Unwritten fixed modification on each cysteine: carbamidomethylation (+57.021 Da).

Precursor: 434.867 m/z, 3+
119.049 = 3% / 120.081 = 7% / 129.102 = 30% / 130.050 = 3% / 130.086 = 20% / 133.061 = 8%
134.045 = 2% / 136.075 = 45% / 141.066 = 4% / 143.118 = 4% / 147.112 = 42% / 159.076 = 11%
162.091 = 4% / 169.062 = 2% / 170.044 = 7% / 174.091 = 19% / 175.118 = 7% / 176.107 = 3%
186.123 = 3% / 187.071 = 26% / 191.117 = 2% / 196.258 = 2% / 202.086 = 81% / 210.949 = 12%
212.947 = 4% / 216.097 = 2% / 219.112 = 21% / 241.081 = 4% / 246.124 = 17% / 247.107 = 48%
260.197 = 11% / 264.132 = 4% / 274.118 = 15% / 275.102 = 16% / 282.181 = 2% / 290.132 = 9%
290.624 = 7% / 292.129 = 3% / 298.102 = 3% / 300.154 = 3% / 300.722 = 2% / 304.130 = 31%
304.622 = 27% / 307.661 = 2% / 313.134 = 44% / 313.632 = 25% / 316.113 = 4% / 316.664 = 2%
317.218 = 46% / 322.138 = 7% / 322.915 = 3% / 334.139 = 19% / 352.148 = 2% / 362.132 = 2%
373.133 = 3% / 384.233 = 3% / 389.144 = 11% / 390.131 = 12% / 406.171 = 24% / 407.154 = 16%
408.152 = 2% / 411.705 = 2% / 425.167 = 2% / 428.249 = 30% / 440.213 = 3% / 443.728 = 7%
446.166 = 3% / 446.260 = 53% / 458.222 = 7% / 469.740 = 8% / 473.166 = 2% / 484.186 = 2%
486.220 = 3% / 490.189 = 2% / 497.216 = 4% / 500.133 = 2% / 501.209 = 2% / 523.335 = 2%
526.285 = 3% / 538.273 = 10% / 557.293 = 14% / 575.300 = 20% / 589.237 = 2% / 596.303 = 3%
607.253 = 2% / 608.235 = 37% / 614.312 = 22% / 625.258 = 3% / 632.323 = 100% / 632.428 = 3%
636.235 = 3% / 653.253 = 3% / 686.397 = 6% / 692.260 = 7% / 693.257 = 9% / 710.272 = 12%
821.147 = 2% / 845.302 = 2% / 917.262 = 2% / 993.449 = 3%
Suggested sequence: QYDTYGEEGLK [confident, 99%]
Modifications: none; Calculated mass: 1301.5776 Da; Bond coverage: 8 of 10; Protein's organism: Homo sapiens; Precursor neutral mass: 1301.579 Da; Stretches of unproven order: Q1-Y2, T4-Y5
Ions assigned:
- y1, 147.112
- y2, 260.197
- y3, 317.218
- y4, 446.260
- y5, 575.300
- y6, 632.323
- y6²⁺, 316.664
- b2, 292.129
- b3, 407.154
- y1-H2O, 129.102
- y1-NH3, 130.086
- y4-H2O, 428.249
- y5-H2O, 557.293
- y6-H2O, 614.312
- y6-H2O²⁺, 307.661
- y9-H2O, 993.449
- b2-H2O, 274.118
- b2-NH3, 275.102
- b3-H2O, 389.144
- b3-NH3, 390.131
- b4-H2O, 490.189
- b5-H2O, 653.253
- b6-H2O, 710.272
- a2, 264.132
- int GE-CO, 159.076
- int GE-H2O, 169.062
- int GE, 187.071
- int GEE-H2O, 298.102
- int EGL, 300.154
- int TYG-H2O, 304.130
- int GEE, 316.113
- int TYG, 322.138
- int GEEG, 373.133
- imm. Y, 136.075

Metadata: Biological source: Homo sapiens. Proteolysis was carried out with trypsin. Fragmentation used: HCD.